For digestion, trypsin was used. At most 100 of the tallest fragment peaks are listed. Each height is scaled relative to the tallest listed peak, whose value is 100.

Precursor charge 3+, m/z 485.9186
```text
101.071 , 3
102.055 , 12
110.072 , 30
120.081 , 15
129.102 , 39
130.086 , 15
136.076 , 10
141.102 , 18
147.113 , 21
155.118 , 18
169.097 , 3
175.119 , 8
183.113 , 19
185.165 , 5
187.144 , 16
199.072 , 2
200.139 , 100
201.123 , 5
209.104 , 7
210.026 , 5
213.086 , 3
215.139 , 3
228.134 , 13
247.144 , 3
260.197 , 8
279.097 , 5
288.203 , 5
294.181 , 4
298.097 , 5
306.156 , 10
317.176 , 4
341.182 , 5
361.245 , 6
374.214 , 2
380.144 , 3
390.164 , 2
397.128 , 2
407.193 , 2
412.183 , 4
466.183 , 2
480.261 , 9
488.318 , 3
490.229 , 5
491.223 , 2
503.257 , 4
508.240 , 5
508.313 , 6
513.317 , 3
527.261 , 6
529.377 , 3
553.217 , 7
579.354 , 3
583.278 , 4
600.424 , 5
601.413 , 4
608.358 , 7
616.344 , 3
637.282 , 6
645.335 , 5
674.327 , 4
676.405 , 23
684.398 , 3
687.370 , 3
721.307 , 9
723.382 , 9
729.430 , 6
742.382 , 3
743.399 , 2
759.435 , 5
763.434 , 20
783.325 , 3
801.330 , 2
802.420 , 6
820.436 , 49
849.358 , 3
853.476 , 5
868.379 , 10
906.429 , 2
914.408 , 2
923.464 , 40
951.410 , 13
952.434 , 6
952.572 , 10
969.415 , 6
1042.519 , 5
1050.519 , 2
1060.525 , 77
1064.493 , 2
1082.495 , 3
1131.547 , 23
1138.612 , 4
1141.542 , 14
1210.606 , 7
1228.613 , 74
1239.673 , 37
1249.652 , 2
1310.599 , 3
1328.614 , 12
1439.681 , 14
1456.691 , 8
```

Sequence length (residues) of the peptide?
Its length is 13 residues.

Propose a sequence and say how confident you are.
1. NIPAHC(cam)SPAFTLK | 0.99

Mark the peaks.
H immonium = 110.072; F immonium = 120.081; y1-H2O = 129.102; y1-NH3 = 130.086; PA-CO internal = 141.102; y1 = 147.113; PA internal = 169.097; TL-CO internal = 187.144; a2 = 200.139; AH internal = 209.104; TL internal = 215.139; b2 = 228.134; y2 = 260.197; HC(cam) internal = 298.097; PAH internal = 306.156; y3 = 361.245; PAHC(cam) internal = 466.183; y4 = 508.313; PAHC(cam)S internal = 553.217; y5 = 579.354; y6 = 676.405; y7 = 763.434; y8 = 923.464; y9-H2O = 1042.519; y9 = 1060.525; y11-H2O = 1210.606; y11 = 1228.613

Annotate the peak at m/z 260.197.
m/z 260.197 corresponds to y2, i.e. the last 2 residues (LK), charge 1+.

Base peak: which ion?
Peak m/z 200.139 -> a2: the first 2 residues (NI), charge 1+, minus CO.